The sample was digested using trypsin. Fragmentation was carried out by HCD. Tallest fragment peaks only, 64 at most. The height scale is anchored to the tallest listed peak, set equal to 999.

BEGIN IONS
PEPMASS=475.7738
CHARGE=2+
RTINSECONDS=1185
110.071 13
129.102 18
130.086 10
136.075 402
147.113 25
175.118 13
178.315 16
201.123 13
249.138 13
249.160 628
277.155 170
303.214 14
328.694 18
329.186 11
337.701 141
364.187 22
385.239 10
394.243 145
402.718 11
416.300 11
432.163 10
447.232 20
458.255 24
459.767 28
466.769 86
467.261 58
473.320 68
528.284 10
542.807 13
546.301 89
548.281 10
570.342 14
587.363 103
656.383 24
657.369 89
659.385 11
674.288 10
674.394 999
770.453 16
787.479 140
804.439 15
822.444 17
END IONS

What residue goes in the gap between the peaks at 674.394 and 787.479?
The separation is 113.085, consistent with leucine or isoleucine (L/I) at residue mass 113.084.

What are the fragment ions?
147.113,y1 +K
303.214,y2 +R
416.300,y3 +L
473.320,y4 +G
587.363,y5 +N
674.394,y6 +S
337.701,y6^2
787.479,y7 +L
394.243,y7^2
277.155,b2 +YL
364.187,b3 +S
804.439,b7
402.718,b7^2
129.102,y1-H2O
130.086,y1-NH3
570.342,y5-NH3
656.383,y6-H2O
657.369,y6-NH3
328.694,y6-H2O^2
329.186,y6-NH3^2
770.453,y7-NH3
385.239,y7-H2O^2
249.160,a2
466.769,precursor-H2O^2
467.261,precursor-NH3^2
201.123,internal LS
136.075,immonium Y

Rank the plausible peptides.
YLSNGLRK
Match confidence: 0.99

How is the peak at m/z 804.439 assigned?
Identity of m/z 804.439: b7 - the first 7 residues (YLSNGLR), charge 1+.